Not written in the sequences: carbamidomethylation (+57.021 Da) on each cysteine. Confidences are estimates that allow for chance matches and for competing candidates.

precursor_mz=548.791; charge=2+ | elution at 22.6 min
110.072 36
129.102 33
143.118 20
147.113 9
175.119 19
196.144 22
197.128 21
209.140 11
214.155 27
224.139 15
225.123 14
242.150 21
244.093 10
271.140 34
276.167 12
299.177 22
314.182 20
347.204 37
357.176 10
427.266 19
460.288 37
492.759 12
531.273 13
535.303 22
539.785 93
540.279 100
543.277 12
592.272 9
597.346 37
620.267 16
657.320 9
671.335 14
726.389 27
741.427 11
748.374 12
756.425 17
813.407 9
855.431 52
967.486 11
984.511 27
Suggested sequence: QLEEHLATR [near certain, 99%]
Modified residues: none
Elemental formula: C46H77N15O16
Share of listed intensity explained: 59%
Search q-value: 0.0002
Organism: Phaffia rhodozyma
Fragment assignments: 110.072 = imm H, 175.119 = y1, 214.155 = a2, 224.139 = b2-H2O, 225.123 = b2-NH3, 242.150 = b2, 276.167 = y2, 299.177 = y5 2+, 347.204 = y3, 460.288 = y4, 539.785 = prec-H2O 2+, 540.279 = prec-NH3 2+, 597.346 = y5, 620.267 = b5-NH3, 726.389 = y6, 855.431 = y7

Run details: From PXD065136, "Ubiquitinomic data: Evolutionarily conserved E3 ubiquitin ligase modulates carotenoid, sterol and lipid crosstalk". The sample originates from Phaffia rhodozyma. The sample: strain: CBS 6938; genotype: wild type; material: cells; time: 12 h culture; extract: K-ε-GG ubiquitin remnant peptide enrichment. Proteins were cut into peptides with trypsin. Mass spectrometer Q Exactive HF-X, fragmentation HCD.